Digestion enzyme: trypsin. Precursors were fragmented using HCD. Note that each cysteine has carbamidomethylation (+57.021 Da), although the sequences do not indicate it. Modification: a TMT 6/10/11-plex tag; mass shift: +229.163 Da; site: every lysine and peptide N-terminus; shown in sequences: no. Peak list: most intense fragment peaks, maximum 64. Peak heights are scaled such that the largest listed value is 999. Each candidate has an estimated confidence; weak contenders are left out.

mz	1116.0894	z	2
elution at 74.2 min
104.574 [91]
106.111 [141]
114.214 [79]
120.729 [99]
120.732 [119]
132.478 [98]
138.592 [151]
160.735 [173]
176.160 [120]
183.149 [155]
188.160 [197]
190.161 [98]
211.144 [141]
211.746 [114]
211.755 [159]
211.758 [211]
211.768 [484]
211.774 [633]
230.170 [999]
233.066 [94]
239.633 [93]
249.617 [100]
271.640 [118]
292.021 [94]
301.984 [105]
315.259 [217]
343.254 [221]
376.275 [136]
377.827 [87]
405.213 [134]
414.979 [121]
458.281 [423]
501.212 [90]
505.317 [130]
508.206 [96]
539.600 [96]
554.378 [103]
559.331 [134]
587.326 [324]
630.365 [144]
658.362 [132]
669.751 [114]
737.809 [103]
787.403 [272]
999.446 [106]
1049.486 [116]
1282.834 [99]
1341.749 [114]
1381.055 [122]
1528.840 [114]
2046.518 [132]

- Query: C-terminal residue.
  K (lysine).

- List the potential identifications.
  IDEAEPLTEEEIQEK - 99%

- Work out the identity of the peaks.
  {"230.170": "whole tag", "315.259": "a1", "343.254": "b1", "376.275": "y1", "458.281": "b2", "505.317": "y2", "559.331": "a3", "587.326": "b3", "630.365": "a4", "658.362": "b4", "787.403": "b5"}